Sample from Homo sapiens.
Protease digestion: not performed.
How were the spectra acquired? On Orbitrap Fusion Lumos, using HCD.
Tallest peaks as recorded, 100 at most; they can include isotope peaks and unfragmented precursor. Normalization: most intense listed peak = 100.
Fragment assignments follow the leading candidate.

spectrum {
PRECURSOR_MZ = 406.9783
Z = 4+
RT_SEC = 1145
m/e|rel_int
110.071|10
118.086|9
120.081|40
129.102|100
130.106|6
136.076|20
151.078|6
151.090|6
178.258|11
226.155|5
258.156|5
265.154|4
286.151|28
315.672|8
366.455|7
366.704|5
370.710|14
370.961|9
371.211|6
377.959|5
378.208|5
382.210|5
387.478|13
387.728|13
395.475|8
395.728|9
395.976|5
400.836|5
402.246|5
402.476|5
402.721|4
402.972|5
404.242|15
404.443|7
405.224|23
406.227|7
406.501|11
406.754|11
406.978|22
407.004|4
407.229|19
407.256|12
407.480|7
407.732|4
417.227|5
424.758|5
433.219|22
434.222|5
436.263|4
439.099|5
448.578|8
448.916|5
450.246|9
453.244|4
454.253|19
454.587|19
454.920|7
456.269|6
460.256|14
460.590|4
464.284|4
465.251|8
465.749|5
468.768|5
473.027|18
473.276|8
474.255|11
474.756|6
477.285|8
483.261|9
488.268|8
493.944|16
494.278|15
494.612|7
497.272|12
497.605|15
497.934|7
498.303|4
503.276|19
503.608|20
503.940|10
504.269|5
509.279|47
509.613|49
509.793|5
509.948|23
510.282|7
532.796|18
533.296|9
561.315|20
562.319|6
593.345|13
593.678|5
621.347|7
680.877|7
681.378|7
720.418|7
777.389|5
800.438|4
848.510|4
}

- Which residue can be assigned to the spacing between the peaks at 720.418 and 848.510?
  Gap 128.092: lysine (K), residue mass 128.095.

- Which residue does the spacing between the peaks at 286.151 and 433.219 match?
  Taking the difference yields 147.068, in agreement with phenylalanine (F), residue mass 147.068.

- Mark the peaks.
  118.09 = y(1), 120.08 = immonium F, 258.16 = a(2), 265.15 = y(2), 286.15 = b(2), 315.67 = b(5)-H2O(2+), 402.48 = precursor-H2O(4+), 402.72 = precursor-NH3(4+), 402.97 = precursor-NH3(4+) M+1, 405.22 = a(3), 406.23 = a(3) M+1, 406.98 = precursor(4+), 407.23 = precursor(4+) M+1, 407.48 = precursor(4+) M+2, 407.73 = precursor(4+) M+3, 424.76 = y(7)(2+), 433.22 = b(3), 434.22 = b(3) M+1, 453.24 = b(7)(2+), 454.25 = b(11)(3+), 454.59 = b(11)(3+) M+1, 454.92 = b(11)(3+) M+2, 456.27 = internal-KGRN, 503.28 = b(12)(3+), 503.61 = b(12)(3+) M+1, 503.94 = b(12)(3+) M+2, 532.80 = y(9)(2+), 533.30 = y(9)(2+) M+1, 561.32 = b(4), 562.32 = b(4) M+1, 680.88 = b(11)(2+), 681.38 = b(11)(2+) M+1, 720.42 = y(6), 777.39 = b(6), 848.51 = y(7)

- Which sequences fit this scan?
  #1 REFKSEKGRNKFV (0.99)

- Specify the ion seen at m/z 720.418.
  Ion y(6) is the peak at m/z 720.418: the last 6 residues (GRNKFV), charge 1+.